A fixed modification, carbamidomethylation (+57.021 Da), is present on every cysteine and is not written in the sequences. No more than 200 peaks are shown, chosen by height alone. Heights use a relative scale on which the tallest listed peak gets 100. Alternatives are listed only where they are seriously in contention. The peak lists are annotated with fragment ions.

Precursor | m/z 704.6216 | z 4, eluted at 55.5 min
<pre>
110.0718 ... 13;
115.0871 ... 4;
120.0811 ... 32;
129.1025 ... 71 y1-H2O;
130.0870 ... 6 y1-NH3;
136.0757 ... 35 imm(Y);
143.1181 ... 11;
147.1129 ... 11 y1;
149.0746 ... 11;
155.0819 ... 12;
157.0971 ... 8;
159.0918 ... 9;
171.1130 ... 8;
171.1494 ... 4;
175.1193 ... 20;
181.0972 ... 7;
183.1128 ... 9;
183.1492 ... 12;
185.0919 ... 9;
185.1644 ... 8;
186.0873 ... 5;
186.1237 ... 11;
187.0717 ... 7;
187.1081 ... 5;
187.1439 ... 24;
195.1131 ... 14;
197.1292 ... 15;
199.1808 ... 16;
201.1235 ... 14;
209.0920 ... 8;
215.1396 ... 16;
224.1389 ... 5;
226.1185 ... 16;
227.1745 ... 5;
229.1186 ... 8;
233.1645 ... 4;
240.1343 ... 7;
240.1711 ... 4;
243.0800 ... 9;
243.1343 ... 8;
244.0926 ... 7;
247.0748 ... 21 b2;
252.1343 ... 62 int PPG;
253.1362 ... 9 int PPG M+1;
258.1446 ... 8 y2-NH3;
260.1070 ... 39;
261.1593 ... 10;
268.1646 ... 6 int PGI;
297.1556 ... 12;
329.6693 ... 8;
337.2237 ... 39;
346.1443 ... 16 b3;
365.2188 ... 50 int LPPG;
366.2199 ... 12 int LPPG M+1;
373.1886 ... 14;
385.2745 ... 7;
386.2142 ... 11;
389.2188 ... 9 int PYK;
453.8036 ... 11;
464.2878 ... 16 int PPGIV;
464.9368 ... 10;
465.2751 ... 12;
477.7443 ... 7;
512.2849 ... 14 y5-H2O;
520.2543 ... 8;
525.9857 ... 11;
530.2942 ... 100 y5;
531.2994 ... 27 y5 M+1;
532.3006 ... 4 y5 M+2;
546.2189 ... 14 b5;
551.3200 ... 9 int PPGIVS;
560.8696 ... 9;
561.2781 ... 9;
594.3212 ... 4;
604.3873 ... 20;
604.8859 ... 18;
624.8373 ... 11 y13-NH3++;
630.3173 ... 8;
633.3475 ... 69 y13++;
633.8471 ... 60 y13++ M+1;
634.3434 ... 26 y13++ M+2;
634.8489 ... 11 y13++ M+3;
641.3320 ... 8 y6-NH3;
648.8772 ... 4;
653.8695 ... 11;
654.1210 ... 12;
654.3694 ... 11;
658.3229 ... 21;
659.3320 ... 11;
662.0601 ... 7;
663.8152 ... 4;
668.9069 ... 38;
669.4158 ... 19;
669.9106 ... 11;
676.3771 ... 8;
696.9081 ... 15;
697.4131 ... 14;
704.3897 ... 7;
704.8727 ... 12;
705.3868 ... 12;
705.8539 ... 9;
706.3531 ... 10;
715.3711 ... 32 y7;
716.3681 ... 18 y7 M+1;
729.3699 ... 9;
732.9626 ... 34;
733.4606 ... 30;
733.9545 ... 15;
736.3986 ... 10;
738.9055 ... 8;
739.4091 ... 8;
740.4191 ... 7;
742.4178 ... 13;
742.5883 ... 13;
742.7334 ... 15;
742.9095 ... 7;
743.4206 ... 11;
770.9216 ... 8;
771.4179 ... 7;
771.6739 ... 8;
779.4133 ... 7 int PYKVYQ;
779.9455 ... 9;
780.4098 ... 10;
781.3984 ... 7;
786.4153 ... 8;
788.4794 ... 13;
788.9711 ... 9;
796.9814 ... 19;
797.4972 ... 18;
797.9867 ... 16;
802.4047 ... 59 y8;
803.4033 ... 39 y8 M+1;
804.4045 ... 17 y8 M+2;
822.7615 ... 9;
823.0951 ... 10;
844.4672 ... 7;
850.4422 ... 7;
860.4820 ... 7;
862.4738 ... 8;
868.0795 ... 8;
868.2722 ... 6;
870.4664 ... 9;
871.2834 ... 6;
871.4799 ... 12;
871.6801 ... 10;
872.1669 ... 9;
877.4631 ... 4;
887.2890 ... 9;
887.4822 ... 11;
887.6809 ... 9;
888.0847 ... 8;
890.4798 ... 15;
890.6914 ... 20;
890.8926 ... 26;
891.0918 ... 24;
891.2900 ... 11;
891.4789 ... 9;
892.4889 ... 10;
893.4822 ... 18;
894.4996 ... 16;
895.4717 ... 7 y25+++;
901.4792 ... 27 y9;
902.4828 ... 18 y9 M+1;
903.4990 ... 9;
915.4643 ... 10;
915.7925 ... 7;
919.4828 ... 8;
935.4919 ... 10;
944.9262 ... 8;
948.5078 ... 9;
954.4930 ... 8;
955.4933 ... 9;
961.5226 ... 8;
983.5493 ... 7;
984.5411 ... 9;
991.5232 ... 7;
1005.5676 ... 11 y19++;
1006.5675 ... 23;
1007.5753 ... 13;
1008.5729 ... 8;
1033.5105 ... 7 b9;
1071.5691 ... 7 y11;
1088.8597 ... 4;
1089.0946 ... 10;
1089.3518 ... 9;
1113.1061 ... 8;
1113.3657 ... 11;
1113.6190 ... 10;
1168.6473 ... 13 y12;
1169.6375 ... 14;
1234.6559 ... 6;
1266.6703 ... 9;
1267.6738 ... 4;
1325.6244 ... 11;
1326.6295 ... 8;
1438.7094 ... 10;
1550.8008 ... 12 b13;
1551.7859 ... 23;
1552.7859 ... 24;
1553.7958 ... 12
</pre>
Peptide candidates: {"MDVAEPYKVYQLLPPGIVSGQPGTQK": "90%"}
Mods: none
Calculated monoisotopic mass: 2814.4626 Da
Mass error: -1.9 ppm
Species: Homo sapiens
Neutral mass: 2814.457 Da
Residues the ladder does not order: A4-E5, P6-Y7, K8-V9, Y10-L13, G16-I17, G20-Q21, P22-Q25

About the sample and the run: Taxon: Homo sapiens. The proteins had been digested by trypsin. Which fragmentation method? HCD.